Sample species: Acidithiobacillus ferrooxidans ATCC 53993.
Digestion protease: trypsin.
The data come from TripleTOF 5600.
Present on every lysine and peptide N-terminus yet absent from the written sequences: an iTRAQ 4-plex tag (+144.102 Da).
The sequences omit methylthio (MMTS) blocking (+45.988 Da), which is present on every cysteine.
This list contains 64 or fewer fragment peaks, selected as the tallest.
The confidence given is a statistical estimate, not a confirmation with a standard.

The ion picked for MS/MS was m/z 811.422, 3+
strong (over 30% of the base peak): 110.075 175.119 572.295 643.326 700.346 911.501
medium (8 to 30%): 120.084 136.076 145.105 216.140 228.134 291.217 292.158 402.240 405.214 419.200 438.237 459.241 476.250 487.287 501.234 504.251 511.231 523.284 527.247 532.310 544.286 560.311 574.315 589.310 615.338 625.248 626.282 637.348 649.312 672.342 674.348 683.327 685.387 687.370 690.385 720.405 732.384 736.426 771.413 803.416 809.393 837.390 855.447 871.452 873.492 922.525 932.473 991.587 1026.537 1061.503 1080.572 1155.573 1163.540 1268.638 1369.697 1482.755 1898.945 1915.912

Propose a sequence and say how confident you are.
NQNAAGHILTIEDPIEFLHR (prob. 99%)

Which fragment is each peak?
{"911.501": "y7", "700.346": "b6", "572.295": "b4", "175.119": "y1", "643.326": "b5", "1369.697": "y11", "419.200": "b7++", "1268.638": "y10", "932.473": "b8-H2O", "683.327": "b6-NH3", "1026.537": "y8", "523.284": "b9-H2O++", "1155.573": "y9"}